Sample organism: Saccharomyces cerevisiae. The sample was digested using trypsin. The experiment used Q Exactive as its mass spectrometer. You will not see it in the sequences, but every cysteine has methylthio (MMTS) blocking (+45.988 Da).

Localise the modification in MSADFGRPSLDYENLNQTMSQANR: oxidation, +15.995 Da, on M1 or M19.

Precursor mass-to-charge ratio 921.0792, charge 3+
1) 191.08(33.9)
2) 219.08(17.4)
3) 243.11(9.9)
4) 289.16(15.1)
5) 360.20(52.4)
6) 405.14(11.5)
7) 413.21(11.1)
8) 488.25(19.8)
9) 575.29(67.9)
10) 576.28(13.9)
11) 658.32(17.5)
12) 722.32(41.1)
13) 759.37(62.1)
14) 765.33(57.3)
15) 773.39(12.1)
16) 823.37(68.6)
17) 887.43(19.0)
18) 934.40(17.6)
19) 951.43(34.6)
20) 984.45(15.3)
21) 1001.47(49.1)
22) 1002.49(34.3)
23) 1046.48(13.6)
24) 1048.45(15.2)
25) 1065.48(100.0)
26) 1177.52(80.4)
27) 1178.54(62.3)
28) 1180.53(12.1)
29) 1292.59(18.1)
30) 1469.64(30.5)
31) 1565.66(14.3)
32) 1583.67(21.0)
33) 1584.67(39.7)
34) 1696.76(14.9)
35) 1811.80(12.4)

On the basis of y7 at 823.37, y9 at 1065.48 and b11 at 1177.52, the site that fits is M19, not M1. The residue carrying it is M19: MSADFGRPSLDYENLNQTM[+15.9949]SQANR.

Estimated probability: 0.99
Labelled peaks:
y2 289.16
y3 360.20
y4 488.25
y5 575.29
y6 722.32
y7 823.37
y8 951.43
y9 1065.48
y10 1178.54
y11 1292.59
b2 219.08
b4 405.14
b7 765.33
b11 1177.52
b13 1469.64
b14 1583.67
b15 1696.76
y6-CH4SO 658.32
y7-CH4SO 759.37
y8-CH4SO 887.43
y8-NH3 934.40
y9-CH4SO 1001.47
y9-NH3 1048.45
b14-H2O 1565.66
a2 191.08
NQ internal 243.11
b14 M+1 1584.67